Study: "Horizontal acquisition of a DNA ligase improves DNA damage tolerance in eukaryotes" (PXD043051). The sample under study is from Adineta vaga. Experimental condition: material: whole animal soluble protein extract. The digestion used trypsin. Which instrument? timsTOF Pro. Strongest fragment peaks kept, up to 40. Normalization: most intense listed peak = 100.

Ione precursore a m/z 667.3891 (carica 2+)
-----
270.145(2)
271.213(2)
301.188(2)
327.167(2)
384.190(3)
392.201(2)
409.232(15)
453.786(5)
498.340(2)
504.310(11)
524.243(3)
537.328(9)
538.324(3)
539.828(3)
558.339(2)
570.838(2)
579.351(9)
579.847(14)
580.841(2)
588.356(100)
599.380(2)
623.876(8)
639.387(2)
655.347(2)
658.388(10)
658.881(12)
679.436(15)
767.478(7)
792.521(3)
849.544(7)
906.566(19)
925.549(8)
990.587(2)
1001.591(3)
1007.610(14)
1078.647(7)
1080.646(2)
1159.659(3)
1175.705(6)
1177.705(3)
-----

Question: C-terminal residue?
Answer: Arginine (R)

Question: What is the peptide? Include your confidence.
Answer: SAPATGGIK[Methyl]KPHR [good, 85%]

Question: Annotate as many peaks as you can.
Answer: [(588.36, "y11^2"), (906.57, "y8"), (409.23, "y3"), (679.44, "y5"), (579.85, "y11-NH3^2"), (1007.61, "y9"), (658.88, "p-NH3^2"), (504.31, "y9^2"), (658.39, "p-H2O^2"), (537.33, "y4"), (579.35, "y11-H2O^2"), (925.55, "b10"), (623.88, "y12^2"), (1078.65, "y10"), (849.54, "y7"), (1175.71, "y11"), (453.79, "y8^2"), (792.52, "y6"), (539.83, "y10^2"), (384.19, "internal PATGG"), (1159.66, "b12"), (524.24, "b7-H2O"), (270.15, "internal PAT"), (655.35, "b8"), (327.17, "b4"), (271.21, "internal K[Methyl]K"), (990.59, "y9-NH3"), (392.20, "y3-NH3")]

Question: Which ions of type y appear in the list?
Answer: y3, y4, y5, y6, y7, y8, y9, y10, y11 and y12.

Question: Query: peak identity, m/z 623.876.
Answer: m/z 623.876 = y12^2; the last 12 residues (APATGGIKKPHR), charge 2+.

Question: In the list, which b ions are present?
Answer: b4, b8, b10 and b12.

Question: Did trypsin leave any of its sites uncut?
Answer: Missed cleavages: none.